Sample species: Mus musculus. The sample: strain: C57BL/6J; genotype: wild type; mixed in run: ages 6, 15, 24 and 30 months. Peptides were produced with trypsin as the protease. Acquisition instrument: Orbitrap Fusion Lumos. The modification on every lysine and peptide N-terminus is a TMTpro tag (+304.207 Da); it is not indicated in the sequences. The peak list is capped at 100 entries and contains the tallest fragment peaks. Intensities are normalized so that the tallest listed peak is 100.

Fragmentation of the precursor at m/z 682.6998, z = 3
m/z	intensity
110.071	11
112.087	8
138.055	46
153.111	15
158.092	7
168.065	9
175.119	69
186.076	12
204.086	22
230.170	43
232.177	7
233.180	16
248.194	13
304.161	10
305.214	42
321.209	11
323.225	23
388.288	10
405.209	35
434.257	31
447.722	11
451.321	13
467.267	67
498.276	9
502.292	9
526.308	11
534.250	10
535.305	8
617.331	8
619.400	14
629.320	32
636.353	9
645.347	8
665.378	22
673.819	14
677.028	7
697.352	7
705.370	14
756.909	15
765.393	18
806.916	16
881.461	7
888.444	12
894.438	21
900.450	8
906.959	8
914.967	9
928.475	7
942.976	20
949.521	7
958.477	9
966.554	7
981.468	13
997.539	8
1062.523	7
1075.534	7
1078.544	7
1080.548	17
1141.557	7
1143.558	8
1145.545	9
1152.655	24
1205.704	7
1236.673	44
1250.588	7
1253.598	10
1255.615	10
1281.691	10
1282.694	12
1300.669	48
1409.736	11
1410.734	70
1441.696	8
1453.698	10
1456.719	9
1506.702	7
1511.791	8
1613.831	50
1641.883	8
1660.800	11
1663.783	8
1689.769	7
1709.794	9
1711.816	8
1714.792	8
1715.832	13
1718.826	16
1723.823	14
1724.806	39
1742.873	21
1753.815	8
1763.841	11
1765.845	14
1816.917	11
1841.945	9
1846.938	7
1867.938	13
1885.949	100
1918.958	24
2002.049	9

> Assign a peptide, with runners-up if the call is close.
ETTEESVKETER [confident]

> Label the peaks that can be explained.
y1 (175.119), y2 (304.161), y3 (405.209), y4 (534.250), y5 (966.554), y7 (1152.655), y8 (1281.691), y9 (1410.734), y10 (1511.791), y11 2+ (806.916), b1 (434.257), b2 (535.305), b3 (636.353), b4 (765.393), b5 (894.438), b6 (981.468), b7 (1080.548), b9 (1641.883), y1-NH3 (158.092), y5-NH3 (949.521), y9-NH3 2+ (697.352), b7-H2O (1062.523), prec-NH3 3+ (677.028), R-NH3 immonium (112.087), whole tag (305.214), y8 isotope (1282.694)

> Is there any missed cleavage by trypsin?
Total missed: 1 (after K8).

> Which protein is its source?
Guanine deaminase (Gda, Q9R111), residues 182 to 193 (other genes whose proteins hold it: 1).

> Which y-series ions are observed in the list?
y1, y2, y3, y4, y5, y7, y8, y9, y10 and y11.